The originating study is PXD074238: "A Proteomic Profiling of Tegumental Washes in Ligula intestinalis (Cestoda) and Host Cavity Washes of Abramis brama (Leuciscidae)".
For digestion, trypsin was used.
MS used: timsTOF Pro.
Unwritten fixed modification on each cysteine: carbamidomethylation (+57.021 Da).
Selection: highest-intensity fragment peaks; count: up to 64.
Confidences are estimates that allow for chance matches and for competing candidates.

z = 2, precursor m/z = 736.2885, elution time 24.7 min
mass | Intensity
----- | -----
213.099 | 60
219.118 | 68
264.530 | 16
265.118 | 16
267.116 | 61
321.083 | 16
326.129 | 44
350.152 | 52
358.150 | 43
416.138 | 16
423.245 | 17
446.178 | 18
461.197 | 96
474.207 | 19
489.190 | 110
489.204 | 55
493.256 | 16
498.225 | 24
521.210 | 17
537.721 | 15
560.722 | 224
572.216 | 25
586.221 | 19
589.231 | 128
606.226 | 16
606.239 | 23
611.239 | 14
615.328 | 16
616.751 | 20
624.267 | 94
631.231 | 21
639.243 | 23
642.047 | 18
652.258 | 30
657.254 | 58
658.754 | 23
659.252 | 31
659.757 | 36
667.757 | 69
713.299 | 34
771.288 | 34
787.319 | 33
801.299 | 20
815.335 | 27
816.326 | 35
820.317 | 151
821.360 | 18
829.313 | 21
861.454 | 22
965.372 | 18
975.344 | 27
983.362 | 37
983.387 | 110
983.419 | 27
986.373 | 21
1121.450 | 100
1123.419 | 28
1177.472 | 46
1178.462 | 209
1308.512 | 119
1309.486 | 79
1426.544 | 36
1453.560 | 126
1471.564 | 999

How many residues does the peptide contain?
11 residues in total.

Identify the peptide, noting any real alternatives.
YMGHYYCFHGH (99%)

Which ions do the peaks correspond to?
precursor = 1471.564, y8^2 = 560.722, y6 = 820.317, y9^2 = 589.231, y10 = 1308.512, b4 = 489.190, y7 = 983.387, a4 = 461.197, a2 = 267.116, y2 = 213.099, y5 = 657.254, y3 = 350.152, y9 = 1177.472, internal-MGH = 326.129, internal-GHY = 358.150, b10^2 13C2 = 659.757, b10^2 13C = 659.252, b5 = 652.258, b7 = 975.344, b10^2 = 658.754, internal-GHYY = 521.210

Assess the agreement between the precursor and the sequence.
The expected m/z is 736.2872, making the error +1.8 ppm.